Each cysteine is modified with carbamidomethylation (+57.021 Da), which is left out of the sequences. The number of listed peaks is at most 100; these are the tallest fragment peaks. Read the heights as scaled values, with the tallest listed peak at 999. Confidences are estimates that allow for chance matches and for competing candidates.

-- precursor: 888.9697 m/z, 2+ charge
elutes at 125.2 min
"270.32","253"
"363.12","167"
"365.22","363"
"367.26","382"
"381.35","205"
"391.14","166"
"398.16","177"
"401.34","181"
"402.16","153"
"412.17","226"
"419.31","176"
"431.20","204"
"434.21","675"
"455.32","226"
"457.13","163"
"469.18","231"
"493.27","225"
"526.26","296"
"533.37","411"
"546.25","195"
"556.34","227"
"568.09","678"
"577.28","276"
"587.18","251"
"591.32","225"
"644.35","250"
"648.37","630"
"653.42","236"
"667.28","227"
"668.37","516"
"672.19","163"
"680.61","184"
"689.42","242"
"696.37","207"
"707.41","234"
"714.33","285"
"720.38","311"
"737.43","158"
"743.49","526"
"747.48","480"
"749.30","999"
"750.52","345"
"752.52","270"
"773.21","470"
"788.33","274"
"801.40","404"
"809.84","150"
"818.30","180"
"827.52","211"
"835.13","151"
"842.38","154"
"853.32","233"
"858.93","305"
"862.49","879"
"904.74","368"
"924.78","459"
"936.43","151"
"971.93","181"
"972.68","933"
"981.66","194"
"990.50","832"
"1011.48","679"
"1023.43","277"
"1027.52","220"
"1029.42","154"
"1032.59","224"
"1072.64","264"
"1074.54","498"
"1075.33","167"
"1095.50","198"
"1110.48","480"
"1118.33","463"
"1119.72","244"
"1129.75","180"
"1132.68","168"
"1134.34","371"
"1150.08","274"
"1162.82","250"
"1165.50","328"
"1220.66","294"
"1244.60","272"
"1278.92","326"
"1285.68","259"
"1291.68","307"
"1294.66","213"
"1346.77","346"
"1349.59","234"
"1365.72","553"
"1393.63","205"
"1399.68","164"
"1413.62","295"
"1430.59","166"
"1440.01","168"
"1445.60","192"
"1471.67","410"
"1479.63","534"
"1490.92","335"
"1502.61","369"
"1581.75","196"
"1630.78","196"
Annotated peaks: {"270.32": "a3", "412.17": "b4", "434.21": "y4", "533.37": "y5", "648.37": "y6", "749.30": "y7", "862.49": "y8", "990.50": "y9", "1118.33": "y10", "1244.60": "b11", "1365.72": "y12", "1413.62": "b13-NH3", "1430.59": "b13", "1479.63": "y13", "1630.78": "b15"}
Leading candidate: LAINSCQQLTDVSSLK
Match probability: 99%
Modifications: only the fixed ones
Molecular formula: C74H129N21O27S
Precursor mass error: +9.1 ppm
Intensity explained: 24%
Measured neutral mass: 1775.925 Da

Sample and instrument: The sample analysed here came from Leishmania donovani. Recorded for this sample: strain: HU3; material: promastigote cells; time: mid-logarithmic growth phase; medium: RPMI with 10% fetal bovine serum and hemin. The digesting enzyme was trypsin. What were the spectra measured on? LTQ Orbitrap Velos. Fragment masses are of low resolution, good to about 0.5 m/z.